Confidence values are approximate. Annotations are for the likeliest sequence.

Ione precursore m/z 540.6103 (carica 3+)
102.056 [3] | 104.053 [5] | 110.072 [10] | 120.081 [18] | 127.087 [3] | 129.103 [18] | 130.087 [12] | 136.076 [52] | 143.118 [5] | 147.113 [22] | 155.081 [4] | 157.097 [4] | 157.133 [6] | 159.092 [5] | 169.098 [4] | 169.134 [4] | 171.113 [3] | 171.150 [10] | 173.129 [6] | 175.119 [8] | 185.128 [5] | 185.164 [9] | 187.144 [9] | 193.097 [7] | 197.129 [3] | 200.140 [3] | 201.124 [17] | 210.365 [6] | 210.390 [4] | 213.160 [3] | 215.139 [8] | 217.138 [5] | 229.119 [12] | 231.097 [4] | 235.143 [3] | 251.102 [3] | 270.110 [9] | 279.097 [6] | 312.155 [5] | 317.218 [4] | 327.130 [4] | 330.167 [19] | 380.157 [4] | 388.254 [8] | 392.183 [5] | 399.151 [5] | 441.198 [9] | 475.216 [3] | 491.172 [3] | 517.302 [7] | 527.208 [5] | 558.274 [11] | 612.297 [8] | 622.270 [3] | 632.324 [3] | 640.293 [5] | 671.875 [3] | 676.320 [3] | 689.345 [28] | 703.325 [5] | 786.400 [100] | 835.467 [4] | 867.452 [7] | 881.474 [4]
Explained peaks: y1 +K 147.113; y3 +GI 317.218; y4 +A 388.254; y5 +E 517.302; y6 +D 632.324; y7 +G 689.345; y8 +P 786.400; b2 +VE 229.119; b3 +T 330.167; b5 +LD 558.274; y1-H2O 129.103; y1-NH3 130.087; y9-H2O 881.474; b3-H2O 312.155; b6-H2O 703.325; a2 201.124; internal-PG-CO 127.087; internal-GI-CO 143.118; internal-PG 155.081; internal-GI 171.113; internal-TL-CO 187.144; internal-TL-H2O 197.129; internal-TL 215.139; internal-ET 231.097; internal-DY-CO 251.102; internal-PGD 270.110; internal-DY 279.097; internal-LDY 392.183; internal-PGDE 399.151; internal-PGDEAG 527.208; E immonium 102.056; Y immonium 136.076
Putative peptide: VETLDYLPGDEAGIK (0.99)
Monoisotopic mass: 1618.8090 Da
Share of listed intensity explained: 69%
Bond coverage: 10 of 14
Measured neutral mass: 1618.809 Da
Order not fixed by the main ion series: V1-E2, L4-D5, Y6-L7, G13-I14

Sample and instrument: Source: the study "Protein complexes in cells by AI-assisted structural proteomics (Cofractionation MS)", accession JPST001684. The analysed material came from Bacillus subtilis subsp. subtilis str. 168. Conditions of this sample: strain: 168. The digest was prepared with trypsin. Which instrument? Q Exactive.